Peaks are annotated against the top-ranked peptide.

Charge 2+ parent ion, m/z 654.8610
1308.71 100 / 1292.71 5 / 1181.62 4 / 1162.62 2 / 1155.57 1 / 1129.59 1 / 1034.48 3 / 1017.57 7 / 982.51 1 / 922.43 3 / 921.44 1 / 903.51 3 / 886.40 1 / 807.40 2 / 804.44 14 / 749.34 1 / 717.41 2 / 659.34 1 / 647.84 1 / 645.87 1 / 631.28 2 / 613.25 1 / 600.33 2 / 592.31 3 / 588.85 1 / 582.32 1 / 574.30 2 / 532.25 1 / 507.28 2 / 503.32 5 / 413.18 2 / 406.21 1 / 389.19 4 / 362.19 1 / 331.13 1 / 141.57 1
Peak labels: 389.19 is b(3)-NH3+ | 406.21 is b(3)+ | 503.32 is y(4)+ | 574.30 is b(5)-H2O+ | 592.31 is b(5)+ | 600.33 is y(5)-H2O+ | 717.41 is y(6)+ | 804.44 is y(7)+ | 903.51 is y(8)+ | 921.44 is b(8)+ | 1017.57 is y(9)+ | 1162.62 is b(10)+ | 1308.71 is parent+
Top candidate: KYNVSVDDLKK - 99%
Chemical formula: C58H97N15O19
Precursor mass error: -0.8 ppm
Matched intensity: 78%
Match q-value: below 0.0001
Observed mass: 1307.707 Da
Order not shown by the fragments: K1-Y2, V6-D7, L9-K10

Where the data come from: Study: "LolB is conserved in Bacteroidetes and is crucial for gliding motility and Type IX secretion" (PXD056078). Sample from Flavobacterium johnsoniae. Protease used: trypsin. Spectra were acquired on timsTOF Pro.